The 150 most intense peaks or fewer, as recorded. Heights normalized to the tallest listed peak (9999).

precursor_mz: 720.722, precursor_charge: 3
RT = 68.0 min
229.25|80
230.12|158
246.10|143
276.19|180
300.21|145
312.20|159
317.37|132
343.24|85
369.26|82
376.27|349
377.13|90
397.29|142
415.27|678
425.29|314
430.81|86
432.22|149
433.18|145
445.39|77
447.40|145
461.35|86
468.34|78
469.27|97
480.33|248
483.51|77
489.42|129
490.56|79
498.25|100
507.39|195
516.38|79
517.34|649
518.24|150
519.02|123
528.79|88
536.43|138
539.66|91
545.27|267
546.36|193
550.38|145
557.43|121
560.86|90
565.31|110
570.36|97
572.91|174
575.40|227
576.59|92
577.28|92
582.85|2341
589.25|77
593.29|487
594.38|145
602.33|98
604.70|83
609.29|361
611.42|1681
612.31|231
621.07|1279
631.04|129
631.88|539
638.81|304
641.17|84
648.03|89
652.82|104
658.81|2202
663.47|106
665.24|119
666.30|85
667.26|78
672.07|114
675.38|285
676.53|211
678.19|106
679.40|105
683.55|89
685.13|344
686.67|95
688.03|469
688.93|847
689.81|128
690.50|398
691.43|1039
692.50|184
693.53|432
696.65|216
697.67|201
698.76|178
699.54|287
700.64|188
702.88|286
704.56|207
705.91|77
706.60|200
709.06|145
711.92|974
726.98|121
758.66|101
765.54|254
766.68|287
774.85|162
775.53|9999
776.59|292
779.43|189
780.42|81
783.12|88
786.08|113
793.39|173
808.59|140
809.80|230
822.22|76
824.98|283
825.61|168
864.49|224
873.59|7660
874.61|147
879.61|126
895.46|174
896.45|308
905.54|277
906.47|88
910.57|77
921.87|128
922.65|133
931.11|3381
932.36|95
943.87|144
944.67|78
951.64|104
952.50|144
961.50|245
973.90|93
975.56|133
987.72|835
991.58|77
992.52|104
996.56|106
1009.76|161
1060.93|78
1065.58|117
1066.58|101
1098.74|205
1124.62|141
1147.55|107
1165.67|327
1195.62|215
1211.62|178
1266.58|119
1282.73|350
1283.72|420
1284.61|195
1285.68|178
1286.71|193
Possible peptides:
#1 SVIDPVPAPVGDSHVDGAAK[+229.1629] [99%]
Elemental formula: C92[13C]4H155N24[15N]O31 | Calculated mass: 2159.1425 Da | Intensity explained: 57% | Neutral mass: 2159.144 Da | Stretches of unproven order: S1-V2, P7-A8, P9-D16, G17-A19
Peak assignments:
- 376.27: y(1)
- 377.13: y(1) isotope
- 415.27: b(4)
- 575.40: y(4)
- 576.59: y(4) isotope
- 582.85: y(16) 3+
- 611.42: b(6)
- 612.31: b(6) isotope
- 621.07: y(17) 3+
- 658.81: y(18) 3+
- 691.43: y(12) 2+
- 775.53: y(14) 2+
- 824.98: y(15) 2+
- 873.59: y(16) 2+
- 931.11: y(17) 2+
- 987.72: y(18) 2+

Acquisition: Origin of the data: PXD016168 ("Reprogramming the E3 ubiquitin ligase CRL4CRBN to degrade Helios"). The material is from Homo sapiens. Recorded for this sample: run type: fraction series; strain: Jurkat; material: cells; health: T-cell acute lymphoblastic leukemia cell line; time: 4 hours; tmt channels: vehicle (DMSO) x3, ALV1 1 µM, ALV2 1 µM; fraction: 10. Peptides were generated by digestion with trypsin. Spectra were recorded on Orbitrap Fusion Lumos using CID fragmentation. Fragment tolerance: 0.5 m/z.